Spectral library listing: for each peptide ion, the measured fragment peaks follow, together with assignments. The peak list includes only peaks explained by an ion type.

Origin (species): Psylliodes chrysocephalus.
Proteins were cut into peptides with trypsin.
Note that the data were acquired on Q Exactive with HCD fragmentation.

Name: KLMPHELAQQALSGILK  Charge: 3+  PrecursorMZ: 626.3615
129.102 1.000 y1-H2O; 147.113 0.429 y1; 183.113 0.289 int LS-H2O; 201.124 0.444 int LS
235.117 0.283 int PH; 260.197 0.418 y2; 368.694 0.578 b6²⁺; 373.229 0.276 b3
425.236 0.411 b7²⁺; 460.754 0.331 b8²⁺; 517.335 0.440 y5; 524.783 0.307 b9²⁺
624.333 0.283 b11²⁺; 630.420 0.522 y6; 701.457 0.778 y7; 704.400 0.324 y13²⁺
744.409 0.373 y14-NH3²⁺; 752.926 0.389 y14²⁺; 829.517 0.461 y8; 903.479 0.544 b8-NH3
920.498 0.275 b8
How sure: high, 99%